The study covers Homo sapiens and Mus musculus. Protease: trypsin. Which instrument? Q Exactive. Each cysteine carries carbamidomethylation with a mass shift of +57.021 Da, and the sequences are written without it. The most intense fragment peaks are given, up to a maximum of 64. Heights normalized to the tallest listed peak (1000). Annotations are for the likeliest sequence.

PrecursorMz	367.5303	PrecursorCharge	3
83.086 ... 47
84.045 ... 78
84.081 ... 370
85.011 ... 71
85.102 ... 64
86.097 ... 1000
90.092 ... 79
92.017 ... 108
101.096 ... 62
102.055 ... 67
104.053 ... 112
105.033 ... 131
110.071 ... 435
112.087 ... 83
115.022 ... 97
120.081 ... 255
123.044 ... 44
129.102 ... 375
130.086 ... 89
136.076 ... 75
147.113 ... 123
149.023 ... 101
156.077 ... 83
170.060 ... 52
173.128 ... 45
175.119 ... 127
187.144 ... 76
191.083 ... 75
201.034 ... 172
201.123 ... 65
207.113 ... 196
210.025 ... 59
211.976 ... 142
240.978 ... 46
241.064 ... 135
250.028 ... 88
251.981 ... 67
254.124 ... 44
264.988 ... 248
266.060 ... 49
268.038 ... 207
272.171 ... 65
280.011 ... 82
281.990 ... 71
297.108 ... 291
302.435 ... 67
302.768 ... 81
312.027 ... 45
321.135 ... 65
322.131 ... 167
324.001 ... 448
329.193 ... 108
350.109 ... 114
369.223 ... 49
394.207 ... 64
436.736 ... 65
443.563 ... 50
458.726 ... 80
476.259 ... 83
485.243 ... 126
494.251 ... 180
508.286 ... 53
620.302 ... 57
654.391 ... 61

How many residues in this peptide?
Number of residues: 9.

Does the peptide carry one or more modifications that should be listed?
The answer is no.

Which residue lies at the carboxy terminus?
Lysine, written K.

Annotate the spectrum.
84.045 → Imm-E-H2O
84.081 → Imm-K-NH3
86.097 → Imm-L/I
102.055 → Imm-E
104.053 → Imm-M
110.071 → Imm-H
129.102 → y(1)-H2O
130.086 → y(1)-NH3
147.113 → y(1)
201.123 → a(2)
436.736 → y(7)++
485.243 → y(8)-H2O++
494.251 → y(8)++
508.286 → y(4)-H2O
654.391 → y(5)

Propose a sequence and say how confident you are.
LDSMKELHK, probability 98%

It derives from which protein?
PAX3- and PAX7-binding protein 1 (PAXBP1, Q9Y5B6, Homo sapiens), residues 399 to 407; number of other genes with the same peptide: 1.

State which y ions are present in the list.
y1, y5, y7 and y8.

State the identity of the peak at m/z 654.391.
For m/z 654.391, the assignment is y(5): the last 5 residues (KELHK), charge 1+.

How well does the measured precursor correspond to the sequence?
m/z (calc) = 367.5305; error = -0.5 ppm.